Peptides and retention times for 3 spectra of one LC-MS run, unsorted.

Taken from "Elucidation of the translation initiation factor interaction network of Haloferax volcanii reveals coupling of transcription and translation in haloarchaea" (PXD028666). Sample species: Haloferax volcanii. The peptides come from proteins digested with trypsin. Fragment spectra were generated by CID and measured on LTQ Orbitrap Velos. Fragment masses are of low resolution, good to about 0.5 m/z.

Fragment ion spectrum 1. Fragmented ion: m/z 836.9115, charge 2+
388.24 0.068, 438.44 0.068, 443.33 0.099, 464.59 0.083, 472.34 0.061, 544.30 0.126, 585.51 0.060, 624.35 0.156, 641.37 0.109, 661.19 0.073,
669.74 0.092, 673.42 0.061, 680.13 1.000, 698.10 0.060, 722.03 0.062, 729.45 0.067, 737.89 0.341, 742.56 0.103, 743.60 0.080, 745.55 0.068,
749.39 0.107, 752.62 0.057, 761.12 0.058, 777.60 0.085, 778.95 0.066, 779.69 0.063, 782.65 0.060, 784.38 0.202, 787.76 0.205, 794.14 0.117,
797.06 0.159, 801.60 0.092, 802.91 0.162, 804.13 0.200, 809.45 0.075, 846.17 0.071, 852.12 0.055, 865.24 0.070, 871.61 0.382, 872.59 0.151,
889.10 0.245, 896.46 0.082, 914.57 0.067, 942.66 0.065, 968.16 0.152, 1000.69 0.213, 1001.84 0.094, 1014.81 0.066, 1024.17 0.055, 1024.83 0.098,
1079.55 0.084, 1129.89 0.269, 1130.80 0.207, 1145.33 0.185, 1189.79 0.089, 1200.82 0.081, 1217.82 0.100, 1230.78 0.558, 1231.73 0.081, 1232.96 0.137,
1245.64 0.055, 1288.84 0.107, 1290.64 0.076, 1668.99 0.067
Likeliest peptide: AQDKTEEETANAPIR (99%)
Marked peaks: [(680.13, "y12^2"), (1230.78, "y11"), (871.61, "y8"), (1129.89, "y10"), (1000.69, "y9"), (1130.80, "y10 isotope"), (784.38, "b7-H2O"), (872.59, "y8 isotope"), (544.30, "b5"), (641.37, "y6"), (1288.84, "b12"), (742.56, "y7"), (1217.82, "b11"), (443.33, "b4"), (1001.84, "y9 isotope"), (801.60, "y14^2"), (1189.79, "a11"), (1231.73, "y11 isotope"), (438.44, "y4-H2O"), (914.57, "b8-NH3"), (673.42, "b6")]
Recorded at 26.1 min

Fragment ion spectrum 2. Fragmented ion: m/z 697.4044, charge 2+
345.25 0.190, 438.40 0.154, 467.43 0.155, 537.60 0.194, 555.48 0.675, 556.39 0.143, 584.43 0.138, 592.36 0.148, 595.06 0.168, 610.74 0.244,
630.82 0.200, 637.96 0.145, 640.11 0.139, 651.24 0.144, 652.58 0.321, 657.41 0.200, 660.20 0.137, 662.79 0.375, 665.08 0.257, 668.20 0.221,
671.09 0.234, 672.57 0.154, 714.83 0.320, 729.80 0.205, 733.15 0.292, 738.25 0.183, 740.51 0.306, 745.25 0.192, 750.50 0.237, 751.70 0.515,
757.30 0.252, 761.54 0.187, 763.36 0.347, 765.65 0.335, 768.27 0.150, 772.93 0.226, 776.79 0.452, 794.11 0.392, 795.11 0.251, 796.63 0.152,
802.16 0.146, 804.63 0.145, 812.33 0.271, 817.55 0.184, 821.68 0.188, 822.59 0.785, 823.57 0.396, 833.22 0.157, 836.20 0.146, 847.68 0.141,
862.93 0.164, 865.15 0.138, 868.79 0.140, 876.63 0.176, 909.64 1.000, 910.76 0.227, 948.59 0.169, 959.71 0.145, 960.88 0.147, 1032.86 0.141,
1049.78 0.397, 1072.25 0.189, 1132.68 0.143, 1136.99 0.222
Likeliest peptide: TGVNLSGPIPLPTK (99%)
Marked peaks: [(909.64, "y9"), (822.59, "y8"), (555.48, "y5"), (1049.78, "b11"), (823.57, "y8 isotope"), (765.65, "y7"), (910.76, "y9 isotope"), (345.25, "y3"), (467.43, "b5-H2O"), (804.63, "y8-H2O"), (556.39, "y5 isotope")]
Recorded at 96.5 min

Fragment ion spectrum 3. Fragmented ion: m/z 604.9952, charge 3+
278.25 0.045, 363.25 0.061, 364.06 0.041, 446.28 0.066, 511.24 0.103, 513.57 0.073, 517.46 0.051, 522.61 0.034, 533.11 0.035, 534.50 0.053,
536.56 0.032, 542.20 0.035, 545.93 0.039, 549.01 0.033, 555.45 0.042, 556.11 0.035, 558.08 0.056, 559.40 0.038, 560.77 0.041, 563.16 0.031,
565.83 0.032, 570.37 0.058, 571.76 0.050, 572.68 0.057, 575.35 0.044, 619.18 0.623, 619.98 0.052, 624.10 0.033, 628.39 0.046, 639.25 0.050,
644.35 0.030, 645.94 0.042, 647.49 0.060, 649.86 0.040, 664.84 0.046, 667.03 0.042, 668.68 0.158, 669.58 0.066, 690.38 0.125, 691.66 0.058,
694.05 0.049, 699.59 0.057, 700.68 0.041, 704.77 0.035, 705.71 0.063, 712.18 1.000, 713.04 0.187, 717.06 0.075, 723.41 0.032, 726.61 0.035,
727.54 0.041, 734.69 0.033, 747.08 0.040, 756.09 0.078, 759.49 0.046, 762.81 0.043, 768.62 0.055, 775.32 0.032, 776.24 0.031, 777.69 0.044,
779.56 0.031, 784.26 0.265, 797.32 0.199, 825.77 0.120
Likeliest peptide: YGGISVPQAVDVAPQRR (99%)
Marked peaks: [(712.18, "y13^2"), (619.18, "y11^2"), (784.26, "b8-H2O"), (797.32, "y15^2"), (668.68, "y12^2"), (825.77, "y16^2"), (278.25, "b3")]
Recorded at 72.3 min